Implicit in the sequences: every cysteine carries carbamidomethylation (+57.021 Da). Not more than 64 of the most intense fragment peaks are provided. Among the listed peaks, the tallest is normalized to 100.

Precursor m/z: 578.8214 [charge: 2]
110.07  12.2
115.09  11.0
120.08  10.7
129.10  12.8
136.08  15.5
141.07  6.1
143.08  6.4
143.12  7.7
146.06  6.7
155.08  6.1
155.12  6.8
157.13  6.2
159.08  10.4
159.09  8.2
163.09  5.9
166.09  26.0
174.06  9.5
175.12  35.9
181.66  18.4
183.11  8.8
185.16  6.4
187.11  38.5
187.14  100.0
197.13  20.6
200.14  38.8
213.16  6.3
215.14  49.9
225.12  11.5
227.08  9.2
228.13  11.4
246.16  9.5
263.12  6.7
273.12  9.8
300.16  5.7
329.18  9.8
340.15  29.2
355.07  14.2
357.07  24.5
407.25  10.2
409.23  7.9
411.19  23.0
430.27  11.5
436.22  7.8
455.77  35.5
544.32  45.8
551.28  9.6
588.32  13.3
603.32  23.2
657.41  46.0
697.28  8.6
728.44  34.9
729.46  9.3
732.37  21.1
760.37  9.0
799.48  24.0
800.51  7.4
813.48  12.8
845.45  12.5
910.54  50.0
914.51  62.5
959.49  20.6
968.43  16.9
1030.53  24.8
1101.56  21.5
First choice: ELDAAINALAR, probability 0.99
PTMs: none; Molecular formula: C49H85N15O17; Monoisotopic mass: 1155.6248 Da; Precursor mass error: +3.0 ppm; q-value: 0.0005; From protein: AB hydrolase-1 domain-containing protein (Rv1190, O86348); Protein's organism: Mycobacterium tuberculosis; Residues the ladder does not order: E1-L2, A8-L9
Explained peaks:
m/z 914.51: y9+
m/z 215.14: a2+
m/z 657.41: y6+
m/z 544.32: y5+
m/z 175.12: y1+
m/z 728.44: y7+
m/z 340.15: b3-H2O+
m/z 799.48: y8+
m/z 411.19: b4-H2O+
m/z 430.27: y4+
m/z 225.12: b2-H2O+
m/z 246.16: y2+

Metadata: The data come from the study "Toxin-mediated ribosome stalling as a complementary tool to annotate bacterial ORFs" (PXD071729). Source species: Mycobacterium tuberculosis H37Rv. Proteolytic enzyme: trypsin. The mass spectrometer used for acquisition was Orbitrap Eclipse.